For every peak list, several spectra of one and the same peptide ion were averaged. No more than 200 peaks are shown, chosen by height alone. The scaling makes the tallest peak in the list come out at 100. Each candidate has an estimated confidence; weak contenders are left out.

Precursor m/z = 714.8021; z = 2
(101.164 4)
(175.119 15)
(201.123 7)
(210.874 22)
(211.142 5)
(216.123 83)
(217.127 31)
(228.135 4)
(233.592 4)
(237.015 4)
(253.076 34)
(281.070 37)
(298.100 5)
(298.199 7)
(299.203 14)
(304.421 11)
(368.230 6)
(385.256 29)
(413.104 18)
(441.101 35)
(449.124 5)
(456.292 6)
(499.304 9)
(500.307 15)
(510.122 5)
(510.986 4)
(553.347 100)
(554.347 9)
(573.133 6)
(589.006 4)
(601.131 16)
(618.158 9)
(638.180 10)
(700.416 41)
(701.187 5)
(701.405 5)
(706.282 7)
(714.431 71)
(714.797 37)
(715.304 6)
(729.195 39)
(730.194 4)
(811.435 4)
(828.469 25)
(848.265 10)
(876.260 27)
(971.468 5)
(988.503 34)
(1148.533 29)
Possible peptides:
  C[+39.9949]HC[+57.0215]C[+57.0215]QFPAPLR [99%]
Modifications: cyclised carbamidomethylation on C1, carbamidomethylation on C3 and carbamidomethylation on C4
Share of listed intensity explained: 65%
Source protein: NAD-dependent protein deacylase (cobB, P75960)
Position in protein: 174-184
Organism: Escherichia coli
Assignments: y1 (175.12) | y3 (385.26) | y4 (456.29) | y5 (553.35) | y6 (700.42) | y7 (828.47) | y8 (988.50) | y9 (1148.53) | b2 (281.07) | b3 (441.10) | b4 (601.13) | b5 (729.20) | b6 (876.26) | y3-NH3 (368.23) | y8-NH3 (971.47) | a2 (253.08) | a3 (413.10) | a4 (573.13) | a5 (701.19) | a6 (848.27) | precursor-NH3++ (706.28) | precursor++ (714.80) | internal PL (211.14) | internal HC[+57.0215] (298.10) | internal C[+57.0215]C[+57.0215]Q (449.12) | y5 isotope (554.35) | precursor++ isotope (715.30) | b5 isotope (730.19)

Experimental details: The sample was sourced from Escherichia coli. Fragmentation by HCD.